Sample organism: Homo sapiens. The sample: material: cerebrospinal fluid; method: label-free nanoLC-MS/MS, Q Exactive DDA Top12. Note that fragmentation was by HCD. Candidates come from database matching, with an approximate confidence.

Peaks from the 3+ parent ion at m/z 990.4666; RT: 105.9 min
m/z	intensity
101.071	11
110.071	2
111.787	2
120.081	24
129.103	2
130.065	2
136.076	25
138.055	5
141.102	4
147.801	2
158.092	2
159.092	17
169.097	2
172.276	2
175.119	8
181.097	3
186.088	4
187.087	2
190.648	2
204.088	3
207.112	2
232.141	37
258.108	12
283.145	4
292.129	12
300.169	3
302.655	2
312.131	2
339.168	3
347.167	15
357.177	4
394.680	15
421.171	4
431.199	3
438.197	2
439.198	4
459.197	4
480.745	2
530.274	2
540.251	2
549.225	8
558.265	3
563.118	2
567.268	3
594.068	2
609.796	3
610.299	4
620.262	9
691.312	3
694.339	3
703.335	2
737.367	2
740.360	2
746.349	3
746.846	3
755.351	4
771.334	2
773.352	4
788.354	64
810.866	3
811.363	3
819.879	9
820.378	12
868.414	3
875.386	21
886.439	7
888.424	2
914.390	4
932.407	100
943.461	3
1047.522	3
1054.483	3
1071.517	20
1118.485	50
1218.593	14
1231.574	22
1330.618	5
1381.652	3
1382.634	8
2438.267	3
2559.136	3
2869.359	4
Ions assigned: 932.41: y10 | 788.35: y8 | 1118.49: y11 | 232.14: y2 | 136.08: imm(Y) | 120.08: imm(F) | 1231.57: y12 | 875.39: y9 | 1071.52: b11 | 159.09: imm(W) | 347.17: y3 | 394.68: y8++ | 1218.59: b12 | 258.11: internal QE | 820.38: b15++ 13C | 292.13: internal YQ | 101.07: imm(Q) | 819.88: b15++ | 620.26: y6 | 175.12: y1 | 549.23: y5 | 886.44: b9 | 141.10: internal PA-CO | 773.35: b8 | 459.20: b4 | 357.18: internal QEV | 186.09: internal GQ | 755.35: b14++ | 439.20: internal QFY | 914.39: y10-H2O | 610.30: b12++ 13C | 421.17: internal YQE | 746.85: b14-NH3++ | 811.36: b15-NH3++ | 746.35: b14-H2O++ | 943.46: b10 | 300.17: internal LW | 1381.65: b13 | 558.27: b5 | 810.87: b15-H2O++ | 1054.48: b11-NH3 | 339.17: internal QEV-H2O | 609.80: b12++ | 771.33: y8-NH3 | 312.13: internal SSH | 530.27: a5 | 540.25: b5-H2O | 110.07: imm(H) | 158.09: y1-NH3 | 438.20: y9++ | 169.10: internal PA | 207.11: a2
What it could be: {"FSSHVGGTLGQFYQEVLWGSPAASDDGR isolated at M+1": 0.90}
Modified residues: none
Formula: C132H190N36O43
Bonds covered: 20 of 27
Measured neutral mass: 2968.378 Da (M+1 peak)